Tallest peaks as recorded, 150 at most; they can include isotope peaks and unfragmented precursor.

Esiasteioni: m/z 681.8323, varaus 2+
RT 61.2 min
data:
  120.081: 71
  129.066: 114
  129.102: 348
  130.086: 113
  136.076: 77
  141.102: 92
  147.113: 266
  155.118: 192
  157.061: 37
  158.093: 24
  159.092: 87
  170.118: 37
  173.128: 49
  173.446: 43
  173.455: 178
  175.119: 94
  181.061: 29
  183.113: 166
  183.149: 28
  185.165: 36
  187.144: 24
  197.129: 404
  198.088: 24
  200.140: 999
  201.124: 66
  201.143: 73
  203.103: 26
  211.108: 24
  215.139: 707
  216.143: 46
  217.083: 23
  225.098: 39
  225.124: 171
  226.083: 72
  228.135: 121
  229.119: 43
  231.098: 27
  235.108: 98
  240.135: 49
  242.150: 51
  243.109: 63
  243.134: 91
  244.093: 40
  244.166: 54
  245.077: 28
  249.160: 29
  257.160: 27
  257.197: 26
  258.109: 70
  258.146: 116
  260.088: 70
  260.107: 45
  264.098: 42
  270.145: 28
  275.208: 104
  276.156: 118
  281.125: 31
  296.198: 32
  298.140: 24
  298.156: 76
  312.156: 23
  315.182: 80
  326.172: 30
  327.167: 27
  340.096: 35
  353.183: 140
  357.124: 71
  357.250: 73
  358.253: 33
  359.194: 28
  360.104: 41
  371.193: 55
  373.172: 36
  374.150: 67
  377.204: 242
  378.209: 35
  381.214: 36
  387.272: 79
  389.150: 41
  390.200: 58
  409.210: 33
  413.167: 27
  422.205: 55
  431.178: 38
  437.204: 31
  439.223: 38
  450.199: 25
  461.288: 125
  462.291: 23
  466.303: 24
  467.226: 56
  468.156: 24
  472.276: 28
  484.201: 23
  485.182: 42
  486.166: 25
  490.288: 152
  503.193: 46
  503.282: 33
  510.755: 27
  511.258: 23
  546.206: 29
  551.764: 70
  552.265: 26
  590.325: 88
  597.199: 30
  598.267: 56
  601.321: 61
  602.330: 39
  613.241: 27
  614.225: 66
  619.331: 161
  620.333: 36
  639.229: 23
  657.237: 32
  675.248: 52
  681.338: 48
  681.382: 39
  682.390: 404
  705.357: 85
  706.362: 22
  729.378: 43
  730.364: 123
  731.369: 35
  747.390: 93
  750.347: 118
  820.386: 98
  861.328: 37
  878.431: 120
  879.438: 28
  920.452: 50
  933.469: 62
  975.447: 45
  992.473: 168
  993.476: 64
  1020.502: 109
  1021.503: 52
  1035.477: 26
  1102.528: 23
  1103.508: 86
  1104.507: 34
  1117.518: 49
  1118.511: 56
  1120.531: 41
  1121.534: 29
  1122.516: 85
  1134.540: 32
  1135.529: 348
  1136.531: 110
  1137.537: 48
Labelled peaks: 147.11 -> y1 +K | 276.16 -> y2 +E | 377.20 -> y3 +T | 490.29 -> y4 +L | 619.33 -> y5 +E | 747.39 -> y6 +Q | 878.43 -> y7 +M | 992.47 -> y8 +N | 1120.53 -> y9 +Q | 243.13 -> b2 +EI | 371.19 -> b3 +Q | 129.10 -> y1-H2O | 130.09 -> y1-NH3 | 258.15 -> y2-H2O | 359.19 -> y3-H2O | 472.28 -> y4-H2O | 601.32 -> y5-H2O | 729.38 -> y6-H2O | 730.36 -> y6-NH3 | 975.45 -> y8-NH3 | 1102.53 -> y9-H2O | 1103.51 -> y9-NH3 | 551.76 -> y9-H2O²⁺ | 225.12 -> b2-H2O | 353.18 -> b3-H2O | 467.23 -> b4-H2O | 598.27 -> b5-H2O | 215.14 -> a2 | 374.15 -> int(QNM) | 389.15 -> int(MQE) | 503.19 -> int(NMQE) | 216.14 -> a2 13C | 378.21 -> y3 13C | 552.27 -> y9-H2O²⁺ 13C | 620.33 -> y5 13C | 731.37 -> y6-NH3 13C | 879.44 -> y7 13C | 993.48 -> y8 13C | 1104.51 -> y9-NH3 13C | 1121.53 -> y9 13C
Candidates, best first: {"EIQNMQELTEK": "99%"}
Modifications: none | Share of listed intensity explained: 35% | Bond coverage: 9 of 10 | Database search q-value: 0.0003 | Source protein: histidine kinase (HMPREF0397_0440, D5RB55) | Organism: Fusobacterium nucleatum | Order not shown by the fragments: E1-I2

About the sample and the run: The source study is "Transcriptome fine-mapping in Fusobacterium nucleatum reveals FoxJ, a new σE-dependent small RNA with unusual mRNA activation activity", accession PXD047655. The sample is from Fusobacterium nucleatum subsp. nucleatum ATCC 23726. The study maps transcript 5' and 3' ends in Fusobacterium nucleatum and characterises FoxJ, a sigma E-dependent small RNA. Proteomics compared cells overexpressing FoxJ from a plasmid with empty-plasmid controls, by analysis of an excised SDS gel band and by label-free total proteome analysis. Gel band excision with in-gel trypsin digestion, or reduction/alkylation, acetone precipitation, Lys-C/trypsin digestion of total protein; nanoLC-MS/MS on Orbitrap Fusion ETD with EASY-nLC 1000; MaxQuant label-free quantification. Digest: trypsin. The peptide ions were fragmented by HCD; the mass spectrometer was Orbitrap Fusion.